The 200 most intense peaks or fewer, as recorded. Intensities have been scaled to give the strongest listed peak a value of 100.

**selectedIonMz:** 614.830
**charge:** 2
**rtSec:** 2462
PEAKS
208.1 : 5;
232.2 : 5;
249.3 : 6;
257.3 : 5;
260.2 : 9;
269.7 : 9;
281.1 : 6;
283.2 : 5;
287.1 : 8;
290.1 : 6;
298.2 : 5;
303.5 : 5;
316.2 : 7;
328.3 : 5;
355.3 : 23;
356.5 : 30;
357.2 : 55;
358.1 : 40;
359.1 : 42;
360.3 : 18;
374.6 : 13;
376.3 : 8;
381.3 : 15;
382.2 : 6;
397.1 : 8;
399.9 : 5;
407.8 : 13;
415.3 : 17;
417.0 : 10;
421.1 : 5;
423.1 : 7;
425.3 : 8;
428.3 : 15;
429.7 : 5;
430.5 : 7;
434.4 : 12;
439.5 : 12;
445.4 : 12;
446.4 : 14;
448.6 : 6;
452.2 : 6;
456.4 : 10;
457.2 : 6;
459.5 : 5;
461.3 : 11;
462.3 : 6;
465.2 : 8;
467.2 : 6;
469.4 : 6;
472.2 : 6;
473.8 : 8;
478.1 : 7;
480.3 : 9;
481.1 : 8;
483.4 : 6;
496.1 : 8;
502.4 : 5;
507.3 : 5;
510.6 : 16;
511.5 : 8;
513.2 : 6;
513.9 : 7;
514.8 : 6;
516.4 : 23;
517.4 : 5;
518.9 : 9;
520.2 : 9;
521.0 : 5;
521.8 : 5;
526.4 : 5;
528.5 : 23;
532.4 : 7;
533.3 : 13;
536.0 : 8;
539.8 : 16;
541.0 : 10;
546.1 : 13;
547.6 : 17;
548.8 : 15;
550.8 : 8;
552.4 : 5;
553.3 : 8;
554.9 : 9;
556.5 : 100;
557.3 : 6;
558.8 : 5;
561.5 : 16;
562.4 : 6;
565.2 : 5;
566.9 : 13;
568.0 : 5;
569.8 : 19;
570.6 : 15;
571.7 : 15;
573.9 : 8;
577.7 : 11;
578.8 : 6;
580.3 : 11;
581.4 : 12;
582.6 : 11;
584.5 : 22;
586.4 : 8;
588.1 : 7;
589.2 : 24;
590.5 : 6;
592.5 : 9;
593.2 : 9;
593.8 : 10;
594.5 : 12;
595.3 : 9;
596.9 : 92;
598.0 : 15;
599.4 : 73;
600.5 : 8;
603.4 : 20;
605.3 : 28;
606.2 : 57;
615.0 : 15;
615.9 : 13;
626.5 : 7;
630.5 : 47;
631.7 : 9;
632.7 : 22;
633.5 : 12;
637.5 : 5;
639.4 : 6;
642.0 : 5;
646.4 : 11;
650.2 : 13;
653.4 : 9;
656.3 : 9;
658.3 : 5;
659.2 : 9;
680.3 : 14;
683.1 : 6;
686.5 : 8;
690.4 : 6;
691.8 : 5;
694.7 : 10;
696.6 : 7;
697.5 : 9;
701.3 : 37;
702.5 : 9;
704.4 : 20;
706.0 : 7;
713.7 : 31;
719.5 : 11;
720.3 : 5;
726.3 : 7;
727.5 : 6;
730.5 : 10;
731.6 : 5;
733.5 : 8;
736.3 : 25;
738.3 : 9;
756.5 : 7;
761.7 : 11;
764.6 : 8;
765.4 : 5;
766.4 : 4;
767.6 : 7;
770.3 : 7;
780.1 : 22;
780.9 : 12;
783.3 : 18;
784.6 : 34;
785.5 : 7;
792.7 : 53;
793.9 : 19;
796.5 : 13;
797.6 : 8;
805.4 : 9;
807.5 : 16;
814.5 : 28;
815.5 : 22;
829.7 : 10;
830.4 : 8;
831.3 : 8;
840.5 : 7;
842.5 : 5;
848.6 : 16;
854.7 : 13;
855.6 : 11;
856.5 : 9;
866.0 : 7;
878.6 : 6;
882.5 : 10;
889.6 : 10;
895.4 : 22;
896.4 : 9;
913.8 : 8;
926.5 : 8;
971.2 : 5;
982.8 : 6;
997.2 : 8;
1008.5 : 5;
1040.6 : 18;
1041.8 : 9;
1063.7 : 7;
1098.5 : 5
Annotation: 445.4 [y5], 516.4 [y6], 630.5 [y7], 701.3 [y8], 814.5 [y9], 913.8 [y10], 316.2 [b3], 415.3 [b4], 528.5 [b5], 599.4 [b6], 713.7 [b7], 784.6 [b8], 926.5 [b10], 1040.6 [b11], 298.2 [b3-H2O], 581.4 [b6-H2O], 696.6 [b7-NH3], 767.6 [b8-NH3], 606.2 [precursor-H2O 2+], 517.4 [y6 isotope], 600.5 [b6 isotope], 785.5 [b8 isotope]
Assignment: ESVVLANAAANAV (confidence 99%)
Molecular formula: C52H89N15O19
Explained intensity: 19%
Cleavages seen: 8 of 12
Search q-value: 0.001
From protein: Chorismate mutase subfamily protein (ACA1_187750, L8GTD0)
Species: Acanthamoeba castellanii
Order taken from the database: E1-V3, A12-V13

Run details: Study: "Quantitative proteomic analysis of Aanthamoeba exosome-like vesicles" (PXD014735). The sample was taken from Acanthamoeba castellanii. The study characterises extracellular vesicles released by the free-living amoeba Acanthamoeba castellanii and tests their effects on host cells. Vesicles purified from culture supernatant were profiled by label-free LC-MS/MS proteomics in a single run. Peptides were produced with trypsin as the protease. Peptides were fragmented with CID and the spectra were recorded on LTQ Orbitrap. Low-resolution MS/MS; allow 0.5 m/z on fragment masses.